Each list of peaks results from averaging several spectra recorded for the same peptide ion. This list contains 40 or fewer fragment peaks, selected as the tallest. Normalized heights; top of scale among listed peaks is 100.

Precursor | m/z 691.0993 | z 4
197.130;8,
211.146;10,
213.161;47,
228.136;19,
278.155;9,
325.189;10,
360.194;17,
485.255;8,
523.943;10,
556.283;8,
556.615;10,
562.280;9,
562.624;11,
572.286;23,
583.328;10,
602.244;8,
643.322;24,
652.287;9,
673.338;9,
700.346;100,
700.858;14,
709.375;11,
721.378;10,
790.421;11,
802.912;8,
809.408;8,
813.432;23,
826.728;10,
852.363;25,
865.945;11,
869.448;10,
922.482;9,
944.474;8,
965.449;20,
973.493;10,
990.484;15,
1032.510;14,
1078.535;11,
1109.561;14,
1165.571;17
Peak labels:
ion	m/z
y3	485.26
y4	572.29
y5	643.32
y6	700.35
y7	813.43
y8	944.47
b2	213.16
b15++	865.95
Putative peptide: VLYPIN[Deamidated]SKDKN[Deamidated]DEIVSMLGASYFR
Probability correct: 0.90
Elemental formula: C124H193N29O40S
Theoretical neutral mass: 2760.3680 Da
Share of listed intensity explained: 40%
Bonds covered: 8 of 23
Organism: Escherichia coli
Residues whose order the peaks leave open: V1-L2, Y3-V15, Y22-R24

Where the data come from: Organism: Escherichia coli. Note that fragmentation was by HCD.